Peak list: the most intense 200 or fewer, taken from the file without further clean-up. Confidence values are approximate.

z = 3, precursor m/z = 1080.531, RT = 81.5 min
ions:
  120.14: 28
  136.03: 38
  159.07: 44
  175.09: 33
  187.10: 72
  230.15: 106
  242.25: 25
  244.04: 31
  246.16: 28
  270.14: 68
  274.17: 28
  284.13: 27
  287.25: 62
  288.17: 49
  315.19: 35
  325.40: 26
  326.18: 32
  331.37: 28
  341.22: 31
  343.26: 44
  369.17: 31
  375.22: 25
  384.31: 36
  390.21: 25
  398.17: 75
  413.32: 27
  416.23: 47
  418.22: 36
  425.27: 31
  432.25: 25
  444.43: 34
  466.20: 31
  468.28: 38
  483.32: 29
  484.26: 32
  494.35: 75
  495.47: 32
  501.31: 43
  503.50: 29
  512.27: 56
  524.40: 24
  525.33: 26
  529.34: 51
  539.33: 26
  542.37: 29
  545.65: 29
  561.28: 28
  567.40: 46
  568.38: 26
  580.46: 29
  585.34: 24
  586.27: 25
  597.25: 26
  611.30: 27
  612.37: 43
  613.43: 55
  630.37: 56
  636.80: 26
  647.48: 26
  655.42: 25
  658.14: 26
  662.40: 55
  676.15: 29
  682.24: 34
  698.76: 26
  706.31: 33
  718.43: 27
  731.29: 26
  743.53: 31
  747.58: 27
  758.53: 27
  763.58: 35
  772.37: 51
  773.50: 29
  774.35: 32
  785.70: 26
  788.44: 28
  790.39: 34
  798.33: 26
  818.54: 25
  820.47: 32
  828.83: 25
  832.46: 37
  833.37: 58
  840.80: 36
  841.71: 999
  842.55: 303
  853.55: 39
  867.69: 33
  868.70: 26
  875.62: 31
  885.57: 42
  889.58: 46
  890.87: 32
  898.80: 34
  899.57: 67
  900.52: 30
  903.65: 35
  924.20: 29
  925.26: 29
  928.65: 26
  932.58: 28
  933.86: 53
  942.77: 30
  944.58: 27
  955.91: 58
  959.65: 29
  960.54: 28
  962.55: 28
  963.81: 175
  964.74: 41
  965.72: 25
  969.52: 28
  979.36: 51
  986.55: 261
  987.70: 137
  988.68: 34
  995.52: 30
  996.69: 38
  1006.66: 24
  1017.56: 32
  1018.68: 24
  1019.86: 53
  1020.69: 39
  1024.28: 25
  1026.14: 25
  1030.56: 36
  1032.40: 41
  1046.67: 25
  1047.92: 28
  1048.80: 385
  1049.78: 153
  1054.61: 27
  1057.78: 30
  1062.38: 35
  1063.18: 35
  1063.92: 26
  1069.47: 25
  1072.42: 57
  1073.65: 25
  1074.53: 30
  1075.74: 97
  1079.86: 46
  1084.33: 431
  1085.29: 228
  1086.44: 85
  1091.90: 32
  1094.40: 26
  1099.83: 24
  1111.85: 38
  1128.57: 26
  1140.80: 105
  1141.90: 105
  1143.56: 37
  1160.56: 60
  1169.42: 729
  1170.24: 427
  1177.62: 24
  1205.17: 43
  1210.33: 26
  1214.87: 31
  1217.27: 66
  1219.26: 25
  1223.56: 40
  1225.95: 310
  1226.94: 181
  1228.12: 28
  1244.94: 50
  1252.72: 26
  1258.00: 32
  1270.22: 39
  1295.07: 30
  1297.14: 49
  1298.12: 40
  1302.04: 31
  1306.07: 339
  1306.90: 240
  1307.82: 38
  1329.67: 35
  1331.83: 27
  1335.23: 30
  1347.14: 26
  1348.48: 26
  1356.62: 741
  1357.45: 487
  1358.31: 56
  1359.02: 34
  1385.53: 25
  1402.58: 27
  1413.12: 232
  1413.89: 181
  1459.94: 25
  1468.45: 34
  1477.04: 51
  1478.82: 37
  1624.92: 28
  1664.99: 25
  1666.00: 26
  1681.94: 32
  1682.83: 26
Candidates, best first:
1) GETQLTC(+57.02)LGIAGIEDPVRDEVPGAVAQC(+57.02)QR (0.99)
Molecular formula: C134H223N41O48S2 | Theoretical neutral mass: 3238.5711 Da | Bonds covered: 15 of 29 | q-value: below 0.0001 | Protein match: P-type Cu(+) transporter (PMCAA1, A0A125YSP6) | Observed mass: 3238.571 Da
Fragment annotation:
841.71: y(15)++
1356.62: y(25)++
1169.42: y(22)++
1084.33: y(20)++
1048.80: y(19)++
1306.07: y(24)++
1225.95: y(23)++
986.55: y(9)
1413.12: y(26)++
963.81: y(17)++
987.70: y(9) iso1
1140.80: y(21)++
187.10: b(2)
630.37: b(6)
662.40: y(5)
529.34: b(5)
416.23: b(4)
1329.67: y(12)
790.39: b(7)
175.09: y(1)
1681.94: y(15)
1682.83: y(15) iso1

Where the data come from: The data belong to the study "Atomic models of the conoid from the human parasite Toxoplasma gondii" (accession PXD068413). The biological material was derived from Toxoplasma gondii. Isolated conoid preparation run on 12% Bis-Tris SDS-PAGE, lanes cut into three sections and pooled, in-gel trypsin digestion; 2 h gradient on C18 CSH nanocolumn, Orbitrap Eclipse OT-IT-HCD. The peptides result from digestion with trypsin. Spectra were acquired on Orbitrap Eclipse. Fragment masses are of low resolution, good to about 0.5 m/z.